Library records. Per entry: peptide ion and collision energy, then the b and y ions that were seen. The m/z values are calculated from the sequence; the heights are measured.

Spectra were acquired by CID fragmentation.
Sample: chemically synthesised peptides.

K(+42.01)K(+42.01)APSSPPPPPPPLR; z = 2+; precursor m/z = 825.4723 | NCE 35
341.218	10	b2
385.256	1	y3
412.255	33	b3
482.309	5	y4
484.290	4	y9++
509.308	1	b4
579.361	12	y5
584.822	1	b11++
596.340	4	b5
619.848	1	y12++
655.367	8	y13++
676.414	12	y6
683.372	33	b6
738.417	2	b14++
740.420	1	y14++
773.467	8	y7
780.425	6	b7
870.520	15	y8
877.478	5	b8
967.572	100	y9
974.531	6	b9
1054.604	11	y10
1071.583	8	b10
1141.636	3	y11
1168.636	5	b11
1238.689	67	y12
1309.726	23	y13
1475.826	3	b14

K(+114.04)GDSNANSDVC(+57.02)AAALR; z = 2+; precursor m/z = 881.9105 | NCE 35
288.203	10	y2
300.167	6	b2
359.240	30	y3
415.194	24	b3
430.277	31	y4
438.224	2	y8++
501.314	29	y5
502.226	16	b4
538.761	14	y10++
551.742	2	b10++
574.280	3	y11++
616.269	20	b5
631.757	2	b11++
661.345	100	y6
667.276	3	b12++
674.817	4	y13++
687.306	36	b6
702.794	6	b13++
732.331	5	y14++
760.413	85	y7
794.855	4	b15++
801.349	30	b7
875.440	30	y8
888.381	1	b8
962.472	84	y9
1003.408	33	b9
1076.515	88	y10
1102.476	44	b10
1147.552	63	y11
1261.595	25	y12
1262.507	21	b11
1333.544	20	b12
1348.627	60	y13
1404.581	32	b13
1463.654	23	y14
1475.618	11	b14
1520.676	7	y15
1588.702	17	b15

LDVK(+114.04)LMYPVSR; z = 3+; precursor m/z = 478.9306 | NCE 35
175.119	1	y1
229.640	44	y4++
262.151	6	y2
311.171	22	y5++
328.187	4	b3
342.208	4	b5++
361.219	13	y3
376.692	5	y6++
407.728	22	b6++
433.234	5	y7++
458.272	100	y4
489.260	15	b7++
537.786	3	b8++
554.303	4	y8++
570.325	3	b4
587.320	2	b9++
603.837	14	y9++
621.336	24	y5
661.350	3	y10++
683.409	6	b5
752.376	3	y6
814.449	13	b6
865.460	1	y7
977.512	11	b7

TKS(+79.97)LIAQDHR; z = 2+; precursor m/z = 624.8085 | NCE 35
230.150	18	b2
312.178	100	y2
313.654	12	y5++
397.148	3	b3
411.710	7	b7++
426.738	1	y7++
427.205	8	y3
469.223	1	b8++
510.232	13	b4
537.753	6	b9++
555.263	9	y4
574.285	5	y9++
694.354	3	b6
739.385	14	y6
822.412	8	b7
852.469	23	y7
937.439	53	b8
1019.467	12	y8
1074.498	8	b9

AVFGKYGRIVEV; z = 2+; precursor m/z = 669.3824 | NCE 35
247.129	2	y2
318.181	4	b3
333.684	2	b6++
346.197	2	y3
375.203	5	b4
440.245	7	b8++
459.281	2	y4
482.285	11	y8++
496.787	7	b9++
503.298	7	b5
510.795	16	y9++
546.322	23	b10++
584.330	100	y10++
610.843	41	b11++
615.382	3	y5
633.864	7	y11++
672.404	3	y6
723.382	1	b7
835.467	62	y7
879.484	5	b8
963.562	8	y8
992.568	7	b9
1020.584	18	y9
1091.636	12	b10
1167.652	9	y10